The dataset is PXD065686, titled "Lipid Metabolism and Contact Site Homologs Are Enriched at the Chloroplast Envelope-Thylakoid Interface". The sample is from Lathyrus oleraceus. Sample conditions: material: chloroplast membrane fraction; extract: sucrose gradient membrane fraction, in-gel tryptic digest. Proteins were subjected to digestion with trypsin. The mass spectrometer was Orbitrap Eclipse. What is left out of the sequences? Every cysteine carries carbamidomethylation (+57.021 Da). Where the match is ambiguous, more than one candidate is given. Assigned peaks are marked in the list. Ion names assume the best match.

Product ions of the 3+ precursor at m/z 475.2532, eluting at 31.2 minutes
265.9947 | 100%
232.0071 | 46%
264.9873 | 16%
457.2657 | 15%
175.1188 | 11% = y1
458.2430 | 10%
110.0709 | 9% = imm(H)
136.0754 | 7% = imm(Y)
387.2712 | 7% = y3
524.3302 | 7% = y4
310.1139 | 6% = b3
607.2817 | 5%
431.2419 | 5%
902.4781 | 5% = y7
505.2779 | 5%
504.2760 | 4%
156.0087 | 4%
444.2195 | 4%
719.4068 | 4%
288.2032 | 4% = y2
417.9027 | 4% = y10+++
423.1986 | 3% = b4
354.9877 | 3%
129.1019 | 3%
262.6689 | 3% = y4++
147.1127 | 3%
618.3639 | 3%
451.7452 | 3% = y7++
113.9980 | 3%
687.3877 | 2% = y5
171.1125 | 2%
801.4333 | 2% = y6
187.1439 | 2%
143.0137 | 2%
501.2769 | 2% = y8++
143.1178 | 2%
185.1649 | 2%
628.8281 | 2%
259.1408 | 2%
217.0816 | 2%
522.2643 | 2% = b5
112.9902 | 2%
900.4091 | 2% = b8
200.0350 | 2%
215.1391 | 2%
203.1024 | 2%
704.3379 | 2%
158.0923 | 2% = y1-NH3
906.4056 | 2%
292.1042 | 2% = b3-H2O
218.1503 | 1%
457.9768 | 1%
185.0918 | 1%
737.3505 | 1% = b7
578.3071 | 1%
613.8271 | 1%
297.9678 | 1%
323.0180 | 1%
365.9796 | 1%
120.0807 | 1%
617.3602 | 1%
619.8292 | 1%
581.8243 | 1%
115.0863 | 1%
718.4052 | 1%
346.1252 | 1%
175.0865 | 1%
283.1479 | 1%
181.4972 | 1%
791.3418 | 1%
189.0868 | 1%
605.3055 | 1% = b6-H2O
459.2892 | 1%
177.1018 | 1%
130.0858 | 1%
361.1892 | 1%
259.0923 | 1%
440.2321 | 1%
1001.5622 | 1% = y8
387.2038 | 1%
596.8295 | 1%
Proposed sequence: DGHIVTNYHVIR [0.99]
Modifications: none | Elemental formula: C63H98N20O18 | Monoisotopic mass: 1422.7368 Da | Intensity explained: 23% | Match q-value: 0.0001 | Protein match: Protease Do-like 1 (KIW84_011471, A0A9D5GUQ2) | Position in protein: 162-173 | Organism: Pisum sativum | Residues whose order the peaks leave open: D1-G2